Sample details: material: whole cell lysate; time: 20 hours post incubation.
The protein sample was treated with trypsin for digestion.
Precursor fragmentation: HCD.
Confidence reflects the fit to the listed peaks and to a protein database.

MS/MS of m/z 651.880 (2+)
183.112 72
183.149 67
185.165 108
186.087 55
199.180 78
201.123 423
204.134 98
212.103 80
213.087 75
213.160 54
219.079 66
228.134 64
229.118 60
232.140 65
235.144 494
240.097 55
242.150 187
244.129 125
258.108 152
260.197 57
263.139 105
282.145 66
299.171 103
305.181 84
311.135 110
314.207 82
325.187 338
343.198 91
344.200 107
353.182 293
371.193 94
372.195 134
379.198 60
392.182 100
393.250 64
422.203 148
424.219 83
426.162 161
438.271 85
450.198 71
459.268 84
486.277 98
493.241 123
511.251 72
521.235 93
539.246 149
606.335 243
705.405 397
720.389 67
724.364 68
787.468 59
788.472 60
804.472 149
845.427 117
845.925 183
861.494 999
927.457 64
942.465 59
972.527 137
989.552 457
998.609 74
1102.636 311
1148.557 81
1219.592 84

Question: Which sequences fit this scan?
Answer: TVLQGVVFQVGR (0.99)

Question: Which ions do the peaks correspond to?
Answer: {"232.140": "y2", "459.268": "y4", "606.335": "y5", "705.405": "y6", "804.472": "y7", "861.494": "y8", "989.552": "y9", "1102.636": "y10", "201.123": "b2", "314.207": "b3", "972.527": "y9-NH3", "183.112": "b2-H2O", "299.171": "internal LQG"}

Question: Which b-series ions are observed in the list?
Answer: b2 and b3.